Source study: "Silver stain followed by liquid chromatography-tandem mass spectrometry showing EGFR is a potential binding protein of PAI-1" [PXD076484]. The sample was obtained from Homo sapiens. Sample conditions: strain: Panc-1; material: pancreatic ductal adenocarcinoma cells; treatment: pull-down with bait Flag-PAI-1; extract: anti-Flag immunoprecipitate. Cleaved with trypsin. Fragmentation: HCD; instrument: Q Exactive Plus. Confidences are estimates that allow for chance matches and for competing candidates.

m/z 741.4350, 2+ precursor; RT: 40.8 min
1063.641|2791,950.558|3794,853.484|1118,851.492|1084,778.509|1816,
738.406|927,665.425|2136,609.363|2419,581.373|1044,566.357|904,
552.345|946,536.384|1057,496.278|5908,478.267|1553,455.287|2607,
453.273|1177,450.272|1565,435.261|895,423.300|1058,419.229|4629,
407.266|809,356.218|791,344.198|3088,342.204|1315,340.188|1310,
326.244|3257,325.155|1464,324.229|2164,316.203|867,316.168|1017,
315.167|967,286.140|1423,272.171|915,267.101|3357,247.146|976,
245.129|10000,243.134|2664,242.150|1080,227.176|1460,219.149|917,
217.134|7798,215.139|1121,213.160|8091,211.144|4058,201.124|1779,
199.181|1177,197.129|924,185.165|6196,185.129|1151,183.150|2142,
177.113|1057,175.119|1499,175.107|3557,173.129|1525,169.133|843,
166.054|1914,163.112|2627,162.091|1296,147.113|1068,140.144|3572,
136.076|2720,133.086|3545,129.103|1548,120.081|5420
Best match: VILEPLIGDLPFVG, 99%
PTMs: none; Theoretical neutral mass: 1480.8541 Da; Matched intensity: 44%; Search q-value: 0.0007; From protein: Extended synaptotagmin-1 (ESYT1, Q9BSJ8); Location: 245-258; Precursor neutral mass: 1480.855 Da; Cleavage: one end was not made by the enzyme
Annotation: 120.081 = F immonium, 175.107 = y2, 185.165 = a2, 213.160 = b2, 286.140 = int(IGD), 324.229 = int(PLI), 326.244 = b3, 340.188 = int(LEP), 344.198 = int(PFV), 356.218 = int(ILE), 419.229 = y4, 453.273 = int(ILEP), 455.287 = b4, 496.278 = int(PLIGD), 552.345 = b5, 609.363 = int(PLIGDL), 665.425 = b6, 778.509 = b7, 950.558 = b9, 1063.641 = b10